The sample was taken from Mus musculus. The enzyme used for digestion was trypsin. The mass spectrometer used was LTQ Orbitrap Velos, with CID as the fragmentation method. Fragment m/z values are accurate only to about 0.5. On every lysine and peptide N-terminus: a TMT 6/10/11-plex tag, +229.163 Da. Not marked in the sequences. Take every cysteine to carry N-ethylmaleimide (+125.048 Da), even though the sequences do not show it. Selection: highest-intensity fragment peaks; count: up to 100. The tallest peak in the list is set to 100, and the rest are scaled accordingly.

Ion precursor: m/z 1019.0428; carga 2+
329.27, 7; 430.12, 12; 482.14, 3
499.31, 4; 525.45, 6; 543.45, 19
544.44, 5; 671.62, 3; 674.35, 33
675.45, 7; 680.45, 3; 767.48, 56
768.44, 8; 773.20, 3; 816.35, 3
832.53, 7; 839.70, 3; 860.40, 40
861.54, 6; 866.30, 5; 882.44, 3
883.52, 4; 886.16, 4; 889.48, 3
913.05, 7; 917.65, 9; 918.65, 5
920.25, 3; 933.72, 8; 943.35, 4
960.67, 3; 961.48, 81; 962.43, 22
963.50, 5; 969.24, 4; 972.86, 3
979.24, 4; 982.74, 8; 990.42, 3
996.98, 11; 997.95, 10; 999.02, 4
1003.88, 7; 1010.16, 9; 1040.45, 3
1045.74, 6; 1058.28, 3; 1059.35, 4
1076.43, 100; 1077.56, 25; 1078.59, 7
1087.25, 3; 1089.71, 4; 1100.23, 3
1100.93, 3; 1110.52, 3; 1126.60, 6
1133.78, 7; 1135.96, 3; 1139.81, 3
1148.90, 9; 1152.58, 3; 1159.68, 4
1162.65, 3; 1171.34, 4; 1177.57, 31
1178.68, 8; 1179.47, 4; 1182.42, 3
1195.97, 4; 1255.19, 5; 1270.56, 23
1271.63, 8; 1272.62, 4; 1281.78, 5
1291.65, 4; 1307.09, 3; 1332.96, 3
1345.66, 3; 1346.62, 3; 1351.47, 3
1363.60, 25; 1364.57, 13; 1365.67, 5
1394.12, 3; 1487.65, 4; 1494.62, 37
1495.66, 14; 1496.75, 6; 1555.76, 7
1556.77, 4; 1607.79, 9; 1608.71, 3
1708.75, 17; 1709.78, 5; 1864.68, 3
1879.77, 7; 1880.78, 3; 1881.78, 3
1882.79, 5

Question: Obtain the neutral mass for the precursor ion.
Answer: 2036.071 Da. Working: subtract the proton mass 1.00728 from the m/z, then multiply by 2.

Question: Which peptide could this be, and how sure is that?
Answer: VTIMWTPPDSVVSGYR
Estimated probability: 0.99

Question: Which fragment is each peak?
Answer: 1076.43 is y10, 961.48 is b6, 767.48 is y7, 860.40 is b5, 1494.62 is y13, 674.35 is b4, 1177.57 is y11, 1077.56 is y10 M+1, 1363.60 is y12, 1270.56 is b9, 543.45 is b3, 1708.75 is y15, 1495.66 is y13 M+1, 1364.57 is y12 M+1, 430.12 is b2, 1607.79 is y14, 1010.16 is parent-H2O++, 1271.63 is b9 M+1, 768.44 is y7 M+1, 1178.68 is y11 M+1, 675.45 is b4 M+1, 832.53 is a5, 329.27 is b1, 1555.76 is b12, 525.45 is b3-H2O, 861.54 is b5 M+1, 1709.78 is y15 M+1, 544.44 is b3 M+1, 1556.77 is b12 M+1, 1345.66 is y12-H2O, 882.44 is y8, 1040.45 is b7-H2O, 1608.71 is y14 M+1, 482.14 is y4, 680.45 is y6

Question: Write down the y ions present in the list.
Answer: y4, y6, y7, y8, y10, y11, y12, y13, y14 and y15.

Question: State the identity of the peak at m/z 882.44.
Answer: The peak at m/z 882.44 belongs to y8, i.e. the last 8 residues (DSVVSGYR), charge 1+.

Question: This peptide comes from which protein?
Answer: Fibronectin (Fn1, P11276), residues 922 to 937.